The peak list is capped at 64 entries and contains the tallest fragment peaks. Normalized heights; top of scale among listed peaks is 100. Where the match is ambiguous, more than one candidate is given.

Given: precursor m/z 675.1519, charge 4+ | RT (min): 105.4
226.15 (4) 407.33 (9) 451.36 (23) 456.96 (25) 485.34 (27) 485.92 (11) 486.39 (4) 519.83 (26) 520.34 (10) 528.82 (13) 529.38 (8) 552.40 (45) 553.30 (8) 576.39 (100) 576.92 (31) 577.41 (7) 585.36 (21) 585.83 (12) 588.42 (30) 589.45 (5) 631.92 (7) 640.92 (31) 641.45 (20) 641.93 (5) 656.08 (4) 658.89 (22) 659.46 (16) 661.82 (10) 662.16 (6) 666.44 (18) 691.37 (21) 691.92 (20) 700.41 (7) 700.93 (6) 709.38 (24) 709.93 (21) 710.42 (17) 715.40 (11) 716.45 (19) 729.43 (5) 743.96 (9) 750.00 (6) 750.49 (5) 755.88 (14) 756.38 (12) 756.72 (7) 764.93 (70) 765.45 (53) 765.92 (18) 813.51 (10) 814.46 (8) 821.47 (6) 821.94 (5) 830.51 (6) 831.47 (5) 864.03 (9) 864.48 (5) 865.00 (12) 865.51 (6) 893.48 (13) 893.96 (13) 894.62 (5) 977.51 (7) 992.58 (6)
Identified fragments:
y1 451.36
y1^2 226.15
y2 552.40
y3 715.40
y8^2 640.92
y9^2 691.37
y10^2 764.93
y11^2 821.47
y12^2 865.00
y13^2 893.48
b3 588.42
b5 813.51
b9^2 585.36
b10^2 658.89
b11^2 709.38
b14^2 864.03
b9-H2O^2 576.39
b11-H2O^2 700.41
y2 M+1 553.30
b3 M+1 589.45
Sequences that fit:
1. [TMTpro]-VALPQVGSLFTPLVQQYTK[TMTpro] - 99%
PTMs: a TMTpro tag on the N-terminus and a TMTpro tag on K19; Monoisotopic mass: 2696.5762 Da; Mass error: +0.8 ppm; Cleavages seen: 12 of 18; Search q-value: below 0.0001; Organism: Streptomyces formicae

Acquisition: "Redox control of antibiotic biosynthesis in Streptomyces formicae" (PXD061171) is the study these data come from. The biological material was derived from Streptomyces formicae. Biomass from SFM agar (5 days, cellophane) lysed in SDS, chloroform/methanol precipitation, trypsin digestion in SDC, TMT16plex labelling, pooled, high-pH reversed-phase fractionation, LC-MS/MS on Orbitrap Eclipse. Sample conditions: material: whole-cell biomass; medium: SFM agar; time: 5 days growth. The proteins underwent trypsin digestion. These are CID spectra acquired on Orbitrap Eclipse. MS2 resolution: low (0.5 m/z tolerance).